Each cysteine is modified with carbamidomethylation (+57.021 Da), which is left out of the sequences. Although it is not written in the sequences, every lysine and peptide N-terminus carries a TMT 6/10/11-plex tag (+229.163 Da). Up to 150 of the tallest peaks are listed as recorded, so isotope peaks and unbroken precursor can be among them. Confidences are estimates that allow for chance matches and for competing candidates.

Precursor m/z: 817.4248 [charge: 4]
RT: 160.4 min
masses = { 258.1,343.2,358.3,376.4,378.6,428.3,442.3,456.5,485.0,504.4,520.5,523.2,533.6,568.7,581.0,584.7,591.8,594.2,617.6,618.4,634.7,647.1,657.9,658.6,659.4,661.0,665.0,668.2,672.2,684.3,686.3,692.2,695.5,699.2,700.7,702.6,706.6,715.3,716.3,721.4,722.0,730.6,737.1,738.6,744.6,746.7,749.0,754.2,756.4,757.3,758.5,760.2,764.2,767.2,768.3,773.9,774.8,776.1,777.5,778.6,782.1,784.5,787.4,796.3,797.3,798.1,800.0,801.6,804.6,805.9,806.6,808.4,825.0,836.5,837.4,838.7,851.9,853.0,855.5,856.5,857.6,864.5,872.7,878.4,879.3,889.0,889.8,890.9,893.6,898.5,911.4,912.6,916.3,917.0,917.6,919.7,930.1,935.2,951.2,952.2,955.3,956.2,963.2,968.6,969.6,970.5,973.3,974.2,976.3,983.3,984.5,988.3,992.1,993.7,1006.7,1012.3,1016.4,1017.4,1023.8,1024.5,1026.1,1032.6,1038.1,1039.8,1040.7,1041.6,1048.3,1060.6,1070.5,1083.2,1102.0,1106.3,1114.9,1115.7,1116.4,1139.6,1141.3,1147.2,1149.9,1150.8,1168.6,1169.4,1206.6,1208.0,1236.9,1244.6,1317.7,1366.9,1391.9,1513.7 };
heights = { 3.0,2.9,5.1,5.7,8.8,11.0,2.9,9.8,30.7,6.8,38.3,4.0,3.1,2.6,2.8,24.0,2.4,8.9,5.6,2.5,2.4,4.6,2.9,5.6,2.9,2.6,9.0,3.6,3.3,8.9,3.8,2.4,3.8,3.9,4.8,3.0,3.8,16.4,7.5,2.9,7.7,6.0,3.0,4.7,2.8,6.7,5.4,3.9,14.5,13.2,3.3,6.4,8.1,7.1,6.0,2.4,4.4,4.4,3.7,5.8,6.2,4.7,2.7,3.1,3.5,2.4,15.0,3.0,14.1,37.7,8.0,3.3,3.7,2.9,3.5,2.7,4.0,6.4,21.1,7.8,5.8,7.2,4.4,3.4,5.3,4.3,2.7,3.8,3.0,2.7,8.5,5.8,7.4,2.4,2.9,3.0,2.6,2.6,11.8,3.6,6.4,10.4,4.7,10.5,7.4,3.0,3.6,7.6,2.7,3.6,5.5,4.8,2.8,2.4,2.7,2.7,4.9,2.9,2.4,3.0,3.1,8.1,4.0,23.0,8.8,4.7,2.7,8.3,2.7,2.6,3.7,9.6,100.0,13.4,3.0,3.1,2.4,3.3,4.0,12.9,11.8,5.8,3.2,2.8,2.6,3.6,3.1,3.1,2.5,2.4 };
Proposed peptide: LGEAVGVLAPVMPALGAYCPCPVGPGGSAGGR
Estimated probability: 0.90
Formula: C140[13C]4H233N38[15N]O41S3
Theoretical neutral mass: 3265.6613 Da
Intensity explained: 39%
Bonds covered: 10 of 31
Precursor neutral mass: 3265.670 Da
Annotated peaks: 428.3 (b7^2); 456.5 (y11^2); 485.0 (b8^2); 504.4 (y6); 520.5 (b9^2); 584.7 (y13^2); 665.0 (y14^2); 715.3 (y9); 716.3 (y9 iso1); 756.4 (b6); 855.5 (b7); 856.5 (b7 iso1); 911.4 (y11); 951.2 (y20^2); 968.6 (b8); 969.6 (b8 iso1); 1039.8 (b9); 1040.7 (b9 iso1); 1114.9 (y23^2); 1168.6 (y13); 1169.4 (y13 iso1); 1366.9 (b12)

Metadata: organism=Paratrimastix pyriformis. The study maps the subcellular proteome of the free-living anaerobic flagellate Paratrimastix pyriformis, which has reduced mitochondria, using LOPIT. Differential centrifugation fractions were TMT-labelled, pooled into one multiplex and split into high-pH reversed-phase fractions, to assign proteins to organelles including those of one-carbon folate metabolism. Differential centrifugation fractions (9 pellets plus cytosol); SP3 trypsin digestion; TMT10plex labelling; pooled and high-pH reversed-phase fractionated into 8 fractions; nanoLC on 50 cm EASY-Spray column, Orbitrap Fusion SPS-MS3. Sample conditions: material: cells; tmt channels: differential centrifugation subcellular fractions (LOPIT). Enzymatic digestion was performed using trypsin. Mass spectrometer Orbitrap Fusion, fragmentation CID. Fragment m/z values are accurate only to about 0.5.